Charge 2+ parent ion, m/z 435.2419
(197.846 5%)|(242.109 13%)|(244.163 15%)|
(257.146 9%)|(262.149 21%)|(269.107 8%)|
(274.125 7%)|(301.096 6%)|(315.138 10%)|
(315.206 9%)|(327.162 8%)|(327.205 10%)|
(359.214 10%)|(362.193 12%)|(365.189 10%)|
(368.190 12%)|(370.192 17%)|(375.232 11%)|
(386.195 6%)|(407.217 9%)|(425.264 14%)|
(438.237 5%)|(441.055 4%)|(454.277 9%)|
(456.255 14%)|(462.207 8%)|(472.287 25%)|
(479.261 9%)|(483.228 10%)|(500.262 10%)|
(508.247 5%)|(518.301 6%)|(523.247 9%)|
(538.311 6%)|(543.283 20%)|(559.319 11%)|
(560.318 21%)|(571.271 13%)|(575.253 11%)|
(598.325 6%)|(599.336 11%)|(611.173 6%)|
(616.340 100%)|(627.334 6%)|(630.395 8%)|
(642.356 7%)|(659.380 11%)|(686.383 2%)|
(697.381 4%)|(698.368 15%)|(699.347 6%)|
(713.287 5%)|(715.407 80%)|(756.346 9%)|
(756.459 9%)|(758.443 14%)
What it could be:
1) GPVGSPLSR (prob. 0.99)
Mods: none
Chemical formula: C37H64N12O12
Theoretical neutral mass: 868.4767 Da
Precursor error: -8.5 ppm
Share of listed intensity explained: 37%
Backbone bonds with an ion: 6 of 8
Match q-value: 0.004
Source protein: Phosphoenolpyruvate carboxykinase [GTP], mitochondrial (Pck2, Q8BH04)
Protein's organism: Mus musculus
Measured neutral mass: 868.469 Da
Termini: one end was not made by the enzyme
Residues whose order the peaks leave open: G1-P2, S8-R9
Identified fragments:
262.149: y2
375.232: y3
438.237: PVGSP internal
454.277: y4-H2O
472.287: y4
559.319: y5
598.325: y6-H2O
616.340: y6
715.407: y7

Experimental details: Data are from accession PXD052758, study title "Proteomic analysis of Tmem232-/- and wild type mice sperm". Origin (species): Mus musculus. The study asks how loss of the transmembrane protein TMEM232 causes immotile, malformed sperm and male infertility in mice. Sperm from caudal epididymides of three Tmem232 knockout and three wild-type adult mice were compared by TMT-labelled quantitative proteomics. Sample conditions: material: sperm from caudal epididymis; time: 8 weeks old; multiplexed genotypes: Tmem232 knockout and wild type. The protein sample was treated with trypsin for digestion. Acquired on timsTOF Pro. The software merged each recognised isotope cluster into one peak at charge 1.